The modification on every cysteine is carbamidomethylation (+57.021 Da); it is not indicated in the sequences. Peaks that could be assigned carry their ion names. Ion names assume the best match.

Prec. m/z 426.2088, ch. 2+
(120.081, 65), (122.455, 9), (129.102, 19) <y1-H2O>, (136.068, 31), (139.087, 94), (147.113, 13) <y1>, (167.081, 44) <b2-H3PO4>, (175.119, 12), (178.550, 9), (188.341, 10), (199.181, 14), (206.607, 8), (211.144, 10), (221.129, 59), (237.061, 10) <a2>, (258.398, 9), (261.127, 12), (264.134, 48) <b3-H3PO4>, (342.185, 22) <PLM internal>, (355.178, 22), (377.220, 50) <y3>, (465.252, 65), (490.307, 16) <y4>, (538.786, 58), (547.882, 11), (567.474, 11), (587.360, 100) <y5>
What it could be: {"S[+79.9663]PPLMVK": "98%"}
Mods: phosphorylation on S1; Elemental formula: C35H63N8O12PS; Calculated monoisotopic mass: 850.4024 Da; Mass error: +0.8 ppm; Backbone bonds with an ion: 4 of 6; Species: Homo sapiens; Observed mass: 850.403 Da; Order not fixed by the main ion series: S1-P2, M5-V6

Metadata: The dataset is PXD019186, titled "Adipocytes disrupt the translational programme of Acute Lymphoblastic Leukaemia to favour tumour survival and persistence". Species: Homo sapiens. The sample: strain: Nalm-6; material: leukaemia cells isolated from co-culture; health: acute lymphoblastic leukaemia; medium: RPMI 1640 with 10% FBS; extract: phosphopeptides (TiO2 enrichment). Enzyme: trypsin. Measured on Q Exactive.